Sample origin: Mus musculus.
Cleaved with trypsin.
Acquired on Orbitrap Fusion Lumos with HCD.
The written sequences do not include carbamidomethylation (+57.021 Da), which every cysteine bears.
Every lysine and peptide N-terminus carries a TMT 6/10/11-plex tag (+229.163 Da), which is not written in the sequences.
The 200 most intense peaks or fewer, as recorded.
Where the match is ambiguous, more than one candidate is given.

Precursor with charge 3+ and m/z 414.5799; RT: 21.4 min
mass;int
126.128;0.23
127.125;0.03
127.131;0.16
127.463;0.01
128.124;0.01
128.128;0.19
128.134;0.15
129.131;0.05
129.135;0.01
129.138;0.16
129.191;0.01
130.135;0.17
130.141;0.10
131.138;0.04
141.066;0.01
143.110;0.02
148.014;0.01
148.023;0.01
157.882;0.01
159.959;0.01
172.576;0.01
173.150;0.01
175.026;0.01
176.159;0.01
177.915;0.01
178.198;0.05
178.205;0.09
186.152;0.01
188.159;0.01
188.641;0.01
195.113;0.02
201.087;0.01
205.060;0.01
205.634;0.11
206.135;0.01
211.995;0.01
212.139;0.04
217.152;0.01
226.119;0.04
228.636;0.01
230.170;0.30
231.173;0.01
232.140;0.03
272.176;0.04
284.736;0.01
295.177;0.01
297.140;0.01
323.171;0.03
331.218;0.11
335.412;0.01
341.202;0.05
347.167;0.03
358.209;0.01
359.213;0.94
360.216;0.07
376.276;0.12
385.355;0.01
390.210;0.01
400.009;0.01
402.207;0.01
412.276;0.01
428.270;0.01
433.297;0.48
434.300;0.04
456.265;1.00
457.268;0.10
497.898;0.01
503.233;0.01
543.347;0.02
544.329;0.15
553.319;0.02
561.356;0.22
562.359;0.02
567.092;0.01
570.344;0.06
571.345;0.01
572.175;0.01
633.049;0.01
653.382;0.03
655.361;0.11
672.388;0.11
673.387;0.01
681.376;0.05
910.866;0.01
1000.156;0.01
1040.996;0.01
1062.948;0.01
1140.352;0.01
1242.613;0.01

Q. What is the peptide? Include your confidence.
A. EPPQQGK (confidence 0.99)

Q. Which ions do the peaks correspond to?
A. 456.27 = b2+ | 359.21 = b1+ | 433.30 = y2+ | 230.17 = tag ion | 126.13 = reporter ion | 561.36 = y3+ | 128.13 = reporter ion | 130.14 = reporter ion | 127.13 = reporter ion | 129.14 = reporter ion | 128.13 = reporter ion | 544.33 = y3-NH3+ | 376.28 = y1+ | 331.22 = a1+ | 672.39 = y4-NH3+ | 130.14 = reporter ion | 457.27 = b2+ isotope | 360.22 = b1+ isotope | 129.13 = reporter ion | 681.38 = b4+ | 131.14 = reporter ion | 226.12 = int. PQ | 434.30 = y2+ isotope | 653.38 = a4+ | 323.17 = int. PPQ | 127.13 = reporter ion | 562.36 = y3+ isotope | 543.35 = y3-H2O+ | 195.11 = int. PP | 553.32 = b3+ | 188.64 = y1++ | 428.27 = a2+ | 295.18 = y6+++ | 231.17 = tag ion isotope | 129.14 = reporter ion | 217.15 = y2++ | 673.39 = y4-NH3+ isotope | 128.12 = reporter ion